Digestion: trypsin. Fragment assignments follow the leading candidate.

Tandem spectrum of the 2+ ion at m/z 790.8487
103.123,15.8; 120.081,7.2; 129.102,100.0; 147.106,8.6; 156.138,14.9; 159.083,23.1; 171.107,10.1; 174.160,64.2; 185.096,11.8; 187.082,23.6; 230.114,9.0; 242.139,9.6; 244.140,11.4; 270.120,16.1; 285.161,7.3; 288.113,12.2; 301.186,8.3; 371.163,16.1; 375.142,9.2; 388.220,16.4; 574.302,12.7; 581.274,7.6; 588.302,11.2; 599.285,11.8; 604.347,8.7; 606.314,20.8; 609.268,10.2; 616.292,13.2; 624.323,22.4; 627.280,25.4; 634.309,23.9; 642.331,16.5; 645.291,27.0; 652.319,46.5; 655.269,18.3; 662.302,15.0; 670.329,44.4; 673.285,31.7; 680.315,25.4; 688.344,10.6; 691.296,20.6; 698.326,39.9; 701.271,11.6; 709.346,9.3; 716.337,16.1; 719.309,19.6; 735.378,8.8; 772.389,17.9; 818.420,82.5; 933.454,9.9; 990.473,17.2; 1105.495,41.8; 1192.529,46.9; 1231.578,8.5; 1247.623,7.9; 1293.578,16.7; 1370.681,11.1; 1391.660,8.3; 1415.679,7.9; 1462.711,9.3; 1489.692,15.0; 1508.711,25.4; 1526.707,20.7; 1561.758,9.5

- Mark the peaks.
  301.186 = y3 +GPK, 388.220 = y4 +S, 574.302 = y5 +W, 818.420 = y7 +PF, 933.454 = y8 +D, 990.473 = y9 +G, 1105.495 = y10 +N[Deamidated], 1192.529 = y11 +S, 1293.578 = y12 +T, 129.102 = y1-H2O, 371.163 = b4-H2O, 120.081 = immonium F

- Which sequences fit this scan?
  #1 DATTSN[Deamidated]GDPFWSGPK [0.99]

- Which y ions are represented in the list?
  y3, y4, y5, y7, y8, y9, y10, y11 and y12.

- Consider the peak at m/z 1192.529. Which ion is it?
  Peak at m/z 1192.529, assigned y11: the last 11 residues (SNGDPFWSGPK), charge 1+.

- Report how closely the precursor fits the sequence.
  +2.4 ppm, based on a calculated m/z of 790.8468.

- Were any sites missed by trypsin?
  No missed sites.